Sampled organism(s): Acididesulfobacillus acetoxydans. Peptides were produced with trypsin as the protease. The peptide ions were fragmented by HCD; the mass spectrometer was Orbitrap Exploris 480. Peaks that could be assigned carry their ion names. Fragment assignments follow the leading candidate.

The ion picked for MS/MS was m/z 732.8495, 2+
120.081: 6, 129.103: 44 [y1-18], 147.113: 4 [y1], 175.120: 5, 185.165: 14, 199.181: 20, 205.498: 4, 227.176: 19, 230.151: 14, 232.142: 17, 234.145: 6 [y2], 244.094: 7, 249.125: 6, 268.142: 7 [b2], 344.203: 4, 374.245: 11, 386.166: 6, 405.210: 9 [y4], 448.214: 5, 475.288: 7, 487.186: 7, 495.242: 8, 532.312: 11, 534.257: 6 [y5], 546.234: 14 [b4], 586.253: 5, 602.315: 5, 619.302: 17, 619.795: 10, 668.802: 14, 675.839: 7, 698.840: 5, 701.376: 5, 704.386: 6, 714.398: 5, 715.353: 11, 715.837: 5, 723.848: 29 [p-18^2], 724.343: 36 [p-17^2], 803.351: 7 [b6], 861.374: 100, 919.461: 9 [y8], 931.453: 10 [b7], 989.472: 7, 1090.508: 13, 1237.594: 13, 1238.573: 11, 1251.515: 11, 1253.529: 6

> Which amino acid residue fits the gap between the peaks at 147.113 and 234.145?
A residue mass of 87.032, that of serine (S), matches the observed gap of 87.032.

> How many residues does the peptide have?
Length: 12 residues.

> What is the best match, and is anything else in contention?
[Gln->pyro-Glu]-QRYDAWKENGSK
Est. probability: 0.99
Probably mixed in: IIFTKPNSDTDGR (2+), giving 175.120 (y1); 227.176 (b2); 232.142 (y2); 374.245 (b3); 448.214 (y4); 861.374 (y8); 989.472 (y9); 1237.594 (y11)